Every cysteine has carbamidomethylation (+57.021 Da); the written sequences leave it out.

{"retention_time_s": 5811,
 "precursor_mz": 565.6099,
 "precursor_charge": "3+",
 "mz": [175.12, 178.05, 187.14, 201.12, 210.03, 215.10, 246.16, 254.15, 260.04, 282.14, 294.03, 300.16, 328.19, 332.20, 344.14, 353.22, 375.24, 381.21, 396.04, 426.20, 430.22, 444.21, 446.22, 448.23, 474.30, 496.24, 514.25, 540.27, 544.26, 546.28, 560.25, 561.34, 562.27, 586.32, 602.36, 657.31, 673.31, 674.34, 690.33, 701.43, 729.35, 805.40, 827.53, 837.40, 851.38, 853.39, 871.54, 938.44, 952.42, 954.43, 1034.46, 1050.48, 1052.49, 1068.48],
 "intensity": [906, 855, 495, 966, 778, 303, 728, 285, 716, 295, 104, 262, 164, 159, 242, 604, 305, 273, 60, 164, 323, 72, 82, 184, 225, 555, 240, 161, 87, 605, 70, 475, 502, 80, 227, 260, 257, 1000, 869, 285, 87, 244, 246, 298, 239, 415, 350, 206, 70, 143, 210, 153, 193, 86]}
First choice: EGLVDINTYQNW[Oxidation]AR (fairly confident, 90%)
PTMs: oxidation on W12; Share of listed intensity explained: 36%; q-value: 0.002; From protein: Complement component C9 (c9, A0A1S3LT49); Protein positions: 446-459; Order not fixed by the main ion series: E1-L3, V4-D5
Ion assignments: y1+ at 175.12; y2+ at 246.16; b3-H2O+ at 282.14; b3+ at 300.16; int LVD at 328.19; b4-H2O+ at 381.21; y3-H2O+ at 430.22; int DINT at 444.21; y3+ at 448.23; b5-H2O+ at 496.24; b5+ at 514.25; y4-H2O+ at 544.26; y4+ at 562.27; y5-NH3+ at 673.31; y5+ at 690.33; y6+ at 853.39; y7+ at 954.43; y8-H2O+ at 1050.48; y8+ at 1068.48

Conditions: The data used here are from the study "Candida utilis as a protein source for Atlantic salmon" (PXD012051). Biological source: Salmo salar. The sample: material: blood plasma. The protease here was trypsin. Source instrument: Q Exactive.